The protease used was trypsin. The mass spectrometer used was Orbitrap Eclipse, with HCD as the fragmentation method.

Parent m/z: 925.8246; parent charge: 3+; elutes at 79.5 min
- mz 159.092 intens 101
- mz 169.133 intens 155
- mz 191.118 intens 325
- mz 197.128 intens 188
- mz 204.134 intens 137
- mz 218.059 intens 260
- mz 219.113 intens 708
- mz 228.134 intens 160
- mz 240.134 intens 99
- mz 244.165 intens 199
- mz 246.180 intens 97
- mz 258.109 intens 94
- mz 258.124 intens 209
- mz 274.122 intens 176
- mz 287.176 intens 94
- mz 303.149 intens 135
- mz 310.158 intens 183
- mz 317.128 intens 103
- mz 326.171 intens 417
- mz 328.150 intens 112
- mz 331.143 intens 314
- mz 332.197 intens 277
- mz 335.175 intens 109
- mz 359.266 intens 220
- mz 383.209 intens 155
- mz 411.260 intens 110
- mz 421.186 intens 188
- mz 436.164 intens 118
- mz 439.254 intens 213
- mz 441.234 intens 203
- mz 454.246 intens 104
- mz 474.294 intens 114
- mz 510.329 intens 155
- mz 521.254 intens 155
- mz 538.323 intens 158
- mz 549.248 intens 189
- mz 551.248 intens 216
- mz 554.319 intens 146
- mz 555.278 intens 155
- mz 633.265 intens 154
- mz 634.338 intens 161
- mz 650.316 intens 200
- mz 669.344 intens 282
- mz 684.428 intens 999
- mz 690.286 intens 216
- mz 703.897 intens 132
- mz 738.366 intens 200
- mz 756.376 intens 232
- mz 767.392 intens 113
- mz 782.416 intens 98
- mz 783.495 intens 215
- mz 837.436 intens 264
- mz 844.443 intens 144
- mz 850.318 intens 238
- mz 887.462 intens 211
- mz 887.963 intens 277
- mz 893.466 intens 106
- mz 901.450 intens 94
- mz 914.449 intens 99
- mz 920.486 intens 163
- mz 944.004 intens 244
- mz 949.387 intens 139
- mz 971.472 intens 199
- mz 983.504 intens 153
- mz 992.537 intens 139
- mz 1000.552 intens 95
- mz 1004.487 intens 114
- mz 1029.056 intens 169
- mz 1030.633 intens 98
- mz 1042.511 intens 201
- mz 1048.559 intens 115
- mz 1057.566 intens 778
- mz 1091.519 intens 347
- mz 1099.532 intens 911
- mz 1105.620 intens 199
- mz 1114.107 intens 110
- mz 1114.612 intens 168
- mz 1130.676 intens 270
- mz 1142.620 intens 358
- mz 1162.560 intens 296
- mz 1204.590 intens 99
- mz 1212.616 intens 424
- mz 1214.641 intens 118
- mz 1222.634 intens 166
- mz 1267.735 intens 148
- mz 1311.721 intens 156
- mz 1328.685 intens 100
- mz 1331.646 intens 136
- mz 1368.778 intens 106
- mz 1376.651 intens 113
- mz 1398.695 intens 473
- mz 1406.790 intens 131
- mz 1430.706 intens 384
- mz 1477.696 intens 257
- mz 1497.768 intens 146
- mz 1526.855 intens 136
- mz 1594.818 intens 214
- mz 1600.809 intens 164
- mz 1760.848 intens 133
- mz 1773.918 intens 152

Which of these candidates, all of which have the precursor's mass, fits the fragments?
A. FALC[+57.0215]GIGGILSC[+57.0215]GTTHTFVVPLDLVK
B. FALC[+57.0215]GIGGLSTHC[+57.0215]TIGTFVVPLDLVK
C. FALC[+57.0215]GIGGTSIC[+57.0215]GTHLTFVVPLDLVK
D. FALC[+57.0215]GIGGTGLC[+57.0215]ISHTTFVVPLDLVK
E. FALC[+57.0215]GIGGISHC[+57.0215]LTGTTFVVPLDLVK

The answer is A. How many b and y ions does each candidate match? 21 for A, 16 for B, 15 for C, 16 for D and 16 for E.

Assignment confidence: firm, 99%
Peaks accounted for:
m/z 191.118: a(2)
m/z 219.113: b(2)
m/z 228.134: internal-GIG
m/z 246.180: y(2)
m/z 326.171: internal-PLD
m/z 331.143: internal-LC[+57.0215]G
m/z 332.197: b(3)
m/z 359.266: y(3)
m/z 439.254: internal-PLDL
m/z 474.294: y(4)
m/z 521.254: a(5)
m/z 538.323: internal-PLDLV
m/z 549.248: b(5)
m/z 684.428: y(6)
m/z 783.495: y(7)
m/z 887.462: y(16)(2+)
m/z 887.963: y(16)(2+)+i
m/z 944.004: y(17)(2+)
m/z 1000.552: y(18)(2+)
m/z 1029.056: y(19)(2+)
m/z 1048.559: y(20)-18(2+)
m/z 1057.566: y(20)(2+)
m/z 1114.107: y(21)(2+)
m/z 1114.612: y(21)(2+)+i
m/z 1130.676: y(10)
m/z 1142.620: y(22)(2+)
m/z 1222.634: y(23)(2+)
m/z 1267.735: y(11)
m/z 1368.778: y(12)
m/z 1526.855: y(14)
m/z 1773.918: y(16)